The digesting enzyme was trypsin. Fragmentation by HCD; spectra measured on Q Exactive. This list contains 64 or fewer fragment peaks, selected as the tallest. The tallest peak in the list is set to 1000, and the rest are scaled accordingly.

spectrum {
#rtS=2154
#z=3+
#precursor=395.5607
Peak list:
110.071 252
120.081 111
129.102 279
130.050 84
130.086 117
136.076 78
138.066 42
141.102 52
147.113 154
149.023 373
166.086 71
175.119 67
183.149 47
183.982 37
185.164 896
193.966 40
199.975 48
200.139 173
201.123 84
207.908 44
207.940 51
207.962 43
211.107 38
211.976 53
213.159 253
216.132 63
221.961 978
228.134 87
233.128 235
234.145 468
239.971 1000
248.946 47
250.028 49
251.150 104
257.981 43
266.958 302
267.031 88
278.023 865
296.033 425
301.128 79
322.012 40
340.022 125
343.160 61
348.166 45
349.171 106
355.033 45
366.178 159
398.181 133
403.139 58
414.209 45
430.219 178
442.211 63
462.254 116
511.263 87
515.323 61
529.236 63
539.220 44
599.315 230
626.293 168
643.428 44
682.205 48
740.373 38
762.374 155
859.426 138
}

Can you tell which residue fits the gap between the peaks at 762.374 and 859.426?
They sit 97.052 apart, and that matches proline (P) (residue mass 97.053).

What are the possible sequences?
#1 LVLPYHLDSK (prob. 99%)

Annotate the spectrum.
y1: 147.113
y2: 234.145
y3: 349.171
y4: 462.254
y5: 599.315
y6: 762.374
y7: 859.426
y7++: 430.219
b2: 213.159
y1-H2O: 129.102
y1-NH3: 130.086
y2-H2O: 216.132
y3-H2O++: 166.086
a2: 185.164
HLD internal: 366.178
PYH internal: 398.181
LPYH internal: 511.263
YHLD internal: 529.236
PYHLD internal: 626.293
imm. H: 110.071
imm. Y: 136.076

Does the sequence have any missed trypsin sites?
Missed sites: 0.